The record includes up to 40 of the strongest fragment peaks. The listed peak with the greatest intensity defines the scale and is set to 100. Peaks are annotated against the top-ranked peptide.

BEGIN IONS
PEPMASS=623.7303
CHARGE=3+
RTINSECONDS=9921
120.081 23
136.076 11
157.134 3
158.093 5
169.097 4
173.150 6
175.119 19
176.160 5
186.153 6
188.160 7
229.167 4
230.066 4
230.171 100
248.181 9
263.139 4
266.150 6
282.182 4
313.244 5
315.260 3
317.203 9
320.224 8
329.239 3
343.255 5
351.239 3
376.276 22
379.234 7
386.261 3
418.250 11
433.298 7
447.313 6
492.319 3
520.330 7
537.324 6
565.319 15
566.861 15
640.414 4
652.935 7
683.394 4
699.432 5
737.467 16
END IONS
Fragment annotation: 175.119 is y1, 640.414 is y6, 737.467 is y7, 652.935 is y10^2, 317.203 is b1, 418.250 is b2, 565.319 is b3, 566.861 is b6^2, 699.432 is b9^2, 158.093 is y1-17, 537.324 is a3, 266.150 is int(PPA), 282.182 is int(PAL), 379.234 is int(PPAL), 492.319 is int(PPALI), 120.081 is imm. F, 230.171 is intact tag
Best match: [TMT6plex]-STFPIK[TMT6plex]PPALIAR
Estimated probability: 99%
Elemental formula: C83[13C]8H151N19[15N]2O20
Precursor mass error: +2.0 ppm
Explained intensity: 64%
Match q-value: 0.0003
Protein's organism: Emiliania huxleyi

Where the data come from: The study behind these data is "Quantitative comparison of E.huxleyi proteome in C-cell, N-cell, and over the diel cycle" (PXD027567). Sample source (organism): Emiliania huxleyi. Enzyme: trypsin. Setup: Q Exactive HF, HCD.